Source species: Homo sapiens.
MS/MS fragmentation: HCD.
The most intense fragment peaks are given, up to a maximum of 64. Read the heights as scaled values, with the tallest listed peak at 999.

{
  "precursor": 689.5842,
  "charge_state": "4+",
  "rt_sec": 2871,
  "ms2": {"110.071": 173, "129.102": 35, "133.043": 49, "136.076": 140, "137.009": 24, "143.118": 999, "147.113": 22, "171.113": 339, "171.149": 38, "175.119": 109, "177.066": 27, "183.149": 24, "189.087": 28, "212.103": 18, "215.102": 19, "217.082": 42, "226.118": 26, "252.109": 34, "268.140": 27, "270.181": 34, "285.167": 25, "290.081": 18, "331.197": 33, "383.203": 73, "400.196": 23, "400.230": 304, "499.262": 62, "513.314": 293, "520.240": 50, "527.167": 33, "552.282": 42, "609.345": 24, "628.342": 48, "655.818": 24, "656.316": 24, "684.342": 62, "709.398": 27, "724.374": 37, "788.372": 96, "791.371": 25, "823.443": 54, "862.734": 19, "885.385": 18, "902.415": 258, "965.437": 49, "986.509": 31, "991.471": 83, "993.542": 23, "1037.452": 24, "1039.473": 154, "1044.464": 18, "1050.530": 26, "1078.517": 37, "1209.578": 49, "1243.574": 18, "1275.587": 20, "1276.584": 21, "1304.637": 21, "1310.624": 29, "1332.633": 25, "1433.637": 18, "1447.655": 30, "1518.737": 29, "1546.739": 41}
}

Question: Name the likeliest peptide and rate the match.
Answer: AVVDQRPINYC[Carbamidomethyl]ETGLHNC[Carbamidomethyl]DIPQR (prob. 99%)

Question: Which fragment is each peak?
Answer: imm H (110.071), imm C(cam) (133.043), imm Y (136.076), a_2 (143.118), b_2 (171.113), y_1 (175.119), int. VD (215.102), int. PQ (226.118), int. HN (252.109), b_3 (270.181), y_2-H2O (285.167), int. C[Carbamidomethyl]E (290.081), y_3-NH3 (383.203), int. DQR (400.196), y_3 (400.230), int. VDQR (499.262), y_4 (513.314), y_8++ (520.240), int. HNC[Carbamidomethyl]D (527.167), y_5 (628.342), y_11++ (655.818), y_11++ M+1 (656.316), y_6 (788.372), y_7-NH3 (885.385), y_7 (902.415), b_9 (993.542), y_8 (1039.473), y_10 (1209.578), y_20++ (1243.574), y_11 (1310.624), a_13 (1518.737), b_13 (1546.739)

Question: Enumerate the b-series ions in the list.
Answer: b2, b3, b9 and b13.

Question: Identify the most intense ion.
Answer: m/z 143.118 is assigned as a_2, that is, the first 2 residues (AV), charge 1+, minus CO.

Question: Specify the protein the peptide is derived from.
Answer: Nidogen-1 (NID1, P14543), residues 752 to 774.